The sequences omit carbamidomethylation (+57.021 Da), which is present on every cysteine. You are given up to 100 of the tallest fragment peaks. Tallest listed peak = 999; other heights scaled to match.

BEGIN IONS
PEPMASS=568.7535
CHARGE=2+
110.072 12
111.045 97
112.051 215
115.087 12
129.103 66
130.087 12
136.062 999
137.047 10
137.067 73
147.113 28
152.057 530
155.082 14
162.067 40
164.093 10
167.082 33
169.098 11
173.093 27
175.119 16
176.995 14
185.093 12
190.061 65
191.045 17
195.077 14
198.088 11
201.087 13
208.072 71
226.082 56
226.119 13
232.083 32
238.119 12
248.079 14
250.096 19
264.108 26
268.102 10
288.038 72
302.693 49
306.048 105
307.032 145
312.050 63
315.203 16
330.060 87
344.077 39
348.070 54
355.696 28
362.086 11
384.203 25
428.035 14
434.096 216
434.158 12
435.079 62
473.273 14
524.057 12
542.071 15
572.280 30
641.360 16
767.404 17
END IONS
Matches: {"EAAGS[+79.9663]PAASPAK": "90%"}
Formula: C44H74N13O20P | Theoretical neutral mass: 1135.4911 Da | Precursor error: +1.2 ppm | Explained intensity: 7% | Bond coverage: 5 of 11 | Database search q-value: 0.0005 | From protein: Tetratricopeptide repeat protein 1 (NCU00095, Q7RYN3) | Organism: Neurospora crassa
Identified fragments: y1-H2O at 129.103, y1-NH3 at 130.087, y1 at 147.113, a2 at 173.093, b2 at 201.087, y3 at 315.203, y8-H3PO4++ at 355.696, y9-H3PO4++ at 384.203, y5 at 473.273, y7 at 641.360, y9-H3PO4 at 767.404

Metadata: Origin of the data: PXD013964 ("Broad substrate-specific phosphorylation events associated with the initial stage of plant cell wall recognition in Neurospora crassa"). The sample comes from Neurospora crassa. The protein sample was treated with trypsin for digestion. MS instrument: Q Exactive.